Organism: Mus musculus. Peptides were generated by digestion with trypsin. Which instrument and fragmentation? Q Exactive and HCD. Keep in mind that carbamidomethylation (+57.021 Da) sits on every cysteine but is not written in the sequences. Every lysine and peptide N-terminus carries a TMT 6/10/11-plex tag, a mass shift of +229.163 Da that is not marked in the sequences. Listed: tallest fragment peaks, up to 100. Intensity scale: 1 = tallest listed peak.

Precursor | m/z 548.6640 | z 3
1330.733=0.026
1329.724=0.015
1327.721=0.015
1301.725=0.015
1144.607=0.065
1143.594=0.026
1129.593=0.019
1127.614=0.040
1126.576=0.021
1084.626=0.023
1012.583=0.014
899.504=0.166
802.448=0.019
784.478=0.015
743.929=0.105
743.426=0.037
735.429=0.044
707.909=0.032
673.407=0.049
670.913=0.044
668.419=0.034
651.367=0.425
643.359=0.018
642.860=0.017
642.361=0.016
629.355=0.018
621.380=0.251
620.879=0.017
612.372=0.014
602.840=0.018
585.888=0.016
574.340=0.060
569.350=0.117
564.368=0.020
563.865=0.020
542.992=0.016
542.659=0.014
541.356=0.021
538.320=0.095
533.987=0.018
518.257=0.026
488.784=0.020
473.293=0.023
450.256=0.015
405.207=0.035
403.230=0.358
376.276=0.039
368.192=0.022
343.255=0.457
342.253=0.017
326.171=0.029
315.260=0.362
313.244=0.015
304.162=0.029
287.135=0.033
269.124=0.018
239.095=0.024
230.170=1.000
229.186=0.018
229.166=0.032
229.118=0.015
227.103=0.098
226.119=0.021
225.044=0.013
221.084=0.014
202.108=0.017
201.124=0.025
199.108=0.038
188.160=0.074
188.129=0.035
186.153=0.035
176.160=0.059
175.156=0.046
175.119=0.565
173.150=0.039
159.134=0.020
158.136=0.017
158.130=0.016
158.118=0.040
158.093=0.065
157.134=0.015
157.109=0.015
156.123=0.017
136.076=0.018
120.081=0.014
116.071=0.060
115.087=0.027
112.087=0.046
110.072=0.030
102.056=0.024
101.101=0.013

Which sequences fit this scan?
LPEVTKDVER (prob. 0.99)

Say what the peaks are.
- y1, 175.119
- y2, 304.162
- y3, 403.230
- y4, 518.257
- y6++, 488.784
- y7++, 538.320
- y8++, 602.840
- y9, 1301.725
- y9++, 651.367
- b1, 343.255
- b3, 569.350
- b4, 668.419
- b6++, 563.865
- b7++, 621.380
- b8++, 670.913
- b9++, 735.429
- y1-H2O, 157.109
- y1-NH3, 158.093
- y2-NH3, 287.135
- y9-H2O++, 642.361
- y9-NH3++, 642.860
- b7-H2O++, 612.372
- a1, 315.260
- a3, 541.356
- precursor-H2O+++, 542.659
- precursor-NH3+++, 542.992
- int(PE-CO), 199.108
- int(VT), 201.124
- int(PE), 227.103
- int(EV), 229.118
- int(PEV), 326.171
- int(KD), 473.293
- int(TKD), 574.340
- int(VTKD), 673.407
- int(PEVTK), 784.478
- int(PEVTKD), 899.504
- imm E, 102.056
- imm R-NH3, 112.087
- intact tag, 230.170
- b6++ iso1, 564.368
- y9-NH3++ iso1, 643.359

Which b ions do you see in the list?
b1, b3, b4, b6, b7, b8 and b9.

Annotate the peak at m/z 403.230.
At m/z 403.230: y3, corresponding to the last 3 residues (VER), charge 1+.